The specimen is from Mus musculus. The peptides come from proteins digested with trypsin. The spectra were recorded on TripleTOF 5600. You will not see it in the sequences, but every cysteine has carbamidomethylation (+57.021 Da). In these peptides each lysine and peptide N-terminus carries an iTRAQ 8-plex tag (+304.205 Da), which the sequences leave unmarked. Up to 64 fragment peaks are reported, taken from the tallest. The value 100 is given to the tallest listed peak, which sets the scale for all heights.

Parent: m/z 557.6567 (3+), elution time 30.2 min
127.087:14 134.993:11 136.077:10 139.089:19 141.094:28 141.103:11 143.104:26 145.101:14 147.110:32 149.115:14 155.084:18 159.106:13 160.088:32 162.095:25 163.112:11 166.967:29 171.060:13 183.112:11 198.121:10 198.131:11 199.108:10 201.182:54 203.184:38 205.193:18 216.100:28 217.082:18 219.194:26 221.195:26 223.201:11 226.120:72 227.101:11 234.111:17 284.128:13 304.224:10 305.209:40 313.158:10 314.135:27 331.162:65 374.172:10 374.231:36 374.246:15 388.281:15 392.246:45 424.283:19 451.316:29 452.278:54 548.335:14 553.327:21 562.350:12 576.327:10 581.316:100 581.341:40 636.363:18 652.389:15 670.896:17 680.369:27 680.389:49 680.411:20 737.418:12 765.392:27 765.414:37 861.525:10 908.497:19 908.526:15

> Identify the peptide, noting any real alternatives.
FEVIDKPQS (99%)

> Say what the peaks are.
234.111: y2; 331.162: y3; 452.278: b1; 581.316: b2; 680.389: b3; 908.497: b5; 670.896: b6²⁺; 216.100: y2-H2O; 217.082: y2-NH3; 314.135: y3-NH3; 424.283: a1; 553.327: a2; 652.389: a3; 305.209: intact tag